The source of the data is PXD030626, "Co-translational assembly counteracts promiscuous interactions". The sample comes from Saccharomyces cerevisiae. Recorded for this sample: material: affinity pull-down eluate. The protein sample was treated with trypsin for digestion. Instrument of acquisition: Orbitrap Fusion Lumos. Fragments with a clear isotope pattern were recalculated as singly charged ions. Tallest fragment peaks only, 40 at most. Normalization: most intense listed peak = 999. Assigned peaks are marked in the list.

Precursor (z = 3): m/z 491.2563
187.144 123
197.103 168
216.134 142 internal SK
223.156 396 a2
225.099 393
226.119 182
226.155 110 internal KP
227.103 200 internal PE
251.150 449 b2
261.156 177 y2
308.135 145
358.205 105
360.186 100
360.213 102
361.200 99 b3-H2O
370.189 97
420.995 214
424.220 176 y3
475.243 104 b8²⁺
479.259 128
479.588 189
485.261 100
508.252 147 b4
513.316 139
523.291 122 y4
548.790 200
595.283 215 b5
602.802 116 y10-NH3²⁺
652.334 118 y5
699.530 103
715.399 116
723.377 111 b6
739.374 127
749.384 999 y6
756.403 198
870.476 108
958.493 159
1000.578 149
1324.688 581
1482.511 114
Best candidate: HIQESKPEVYNK
Conf.: 99%
Modifications: none
Molecular formula: C65H102N18O21
Mass error: +0.3 ppm
Share of listed intensity explained: 48%
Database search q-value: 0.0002
Protein: E3 ubiquitin-protein ligase RMD5 (RMD5, Q12508)
Position in protein: 50-61
Neutral mass: 1470.747 Da
Stretches of unproven order: H1-I2, Q3-E4, N11-K12